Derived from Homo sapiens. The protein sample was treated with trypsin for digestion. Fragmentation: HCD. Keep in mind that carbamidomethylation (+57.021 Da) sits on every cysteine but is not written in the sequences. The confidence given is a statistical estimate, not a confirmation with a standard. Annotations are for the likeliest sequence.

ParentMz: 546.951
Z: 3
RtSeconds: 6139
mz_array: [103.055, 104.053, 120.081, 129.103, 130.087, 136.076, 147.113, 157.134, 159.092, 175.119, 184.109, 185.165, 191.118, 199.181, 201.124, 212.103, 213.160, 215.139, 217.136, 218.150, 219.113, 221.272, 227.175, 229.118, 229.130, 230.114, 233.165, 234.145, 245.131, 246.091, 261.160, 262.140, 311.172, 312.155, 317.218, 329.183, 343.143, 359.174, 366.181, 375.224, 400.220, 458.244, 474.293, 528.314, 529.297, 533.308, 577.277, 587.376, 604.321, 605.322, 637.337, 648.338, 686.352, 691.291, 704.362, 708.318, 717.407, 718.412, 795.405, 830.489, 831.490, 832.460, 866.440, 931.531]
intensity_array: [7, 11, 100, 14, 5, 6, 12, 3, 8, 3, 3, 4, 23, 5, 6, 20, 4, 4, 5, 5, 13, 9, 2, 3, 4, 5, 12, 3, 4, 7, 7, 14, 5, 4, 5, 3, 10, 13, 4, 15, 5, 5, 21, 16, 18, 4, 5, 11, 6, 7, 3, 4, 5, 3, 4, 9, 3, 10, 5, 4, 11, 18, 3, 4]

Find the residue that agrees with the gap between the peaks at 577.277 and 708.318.
gap=131.041; residue=methionine (M); residue mass=131.040

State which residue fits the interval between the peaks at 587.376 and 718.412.
Gap: 131.036 | Match: methionine (M) | Residue mass: 131.040

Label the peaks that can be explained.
{"y1": 147.11, "y2": 262.14, "y3": 375.22, "y4": 474.29, "y5": 587.38, "y6": 718.41, "y7": 832.46, "y8": 931.53, "y11^2": 637.34, "b2": 219.11, "b3": 366.18, "b5": 577.28, "b6": 708.32, "y1-H2O": 129.10, "y1-NH3": 130.09, "b6-NH3": 691.29, "a2": 191.12, "PN-CO internal": 184.11, "IV-CO internal": 185.17, "LD-CO internal": 201.12, "PN internal": 212.10, "IV internal": 213.16, "LD internal": 229.12, "FP internal": 245.13, "NM internal": 246.09, "PNM internal": 343.14, "FPN internal": 359.17, "VNMI internal": 458.24, "M immonium": 104.05, "F immonium": 120.08}

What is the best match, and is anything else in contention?
AFFPNMVNMIVLDK (firm)

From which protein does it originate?
Protein-arginine deiminase type-2 (PADI2, Q9Y2J8), residues 583 to 596.

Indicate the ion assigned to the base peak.
It is F immonium at m/z 120.081: the immonium ion of phenylalanine.